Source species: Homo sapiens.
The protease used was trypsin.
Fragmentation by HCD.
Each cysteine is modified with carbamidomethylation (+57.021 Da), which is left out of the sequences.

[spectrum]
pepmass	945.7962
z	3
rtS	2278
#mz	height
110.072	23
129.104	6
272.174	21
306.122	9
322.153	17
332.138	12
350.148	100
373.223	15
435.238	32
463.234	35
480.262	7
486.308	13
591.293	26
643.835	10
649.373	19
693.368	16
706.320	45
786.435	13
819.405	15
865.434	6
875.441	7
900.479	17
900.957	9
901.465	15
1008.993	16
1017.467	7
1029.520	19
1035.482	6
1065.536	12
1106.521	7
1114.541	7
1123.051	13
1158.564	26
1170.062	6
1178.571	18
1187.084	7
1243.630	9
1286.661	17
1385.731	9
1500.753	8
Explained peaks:
350.148  b3
706.320  b6
463.234  b4
435.238  a4
1158.564  y9
591.293  b5
110.072  imm. H
272.174  y2
649.373  y5
1029.520  y8
1178.571  y20-NH3(2+)
322.153  a3
900.479  y7
1286.661  y10
1008.993  y17(2+)
693.368  y11(2+)
901.465  y15(2+)+i
373.223  y3
819.405  b7
486.308  y4
786.435  y6
1123.051  y19(2+)
1065.536  y18(2+)
332.138  b3-H2O
643.835  y10(2+)
900.957  y15(2+)
1243.630  y21(2+)
1385.731  y11
1500.753  y12
1187.084  y20(2+)
1106.521  b10
1017.467  b9-H2O
480.262  int THLQ
1114.541  y19-NH3(2+)
865.434  y14(2+)
1035.482  b9
Likeliest peptide: [-17.0265]-QTHLQDLSEATQDVKEENHYLTPR
ID confidence: 99%
PTMs: cyclisation to pyroglutamate on the N-terminus; Chemical formula: C121H187N35O44; Monoisotopic mass: 2834.3471 Da; Mass error: +6.9 ppm; Explained intensity: 96%; From protein: Pleckstrin homology domain-containing family S member 1 (PLEKHS1, Q5SXH7); Order taken from the database: Q1-H3, S8-E9, T11-Q12, P23-R24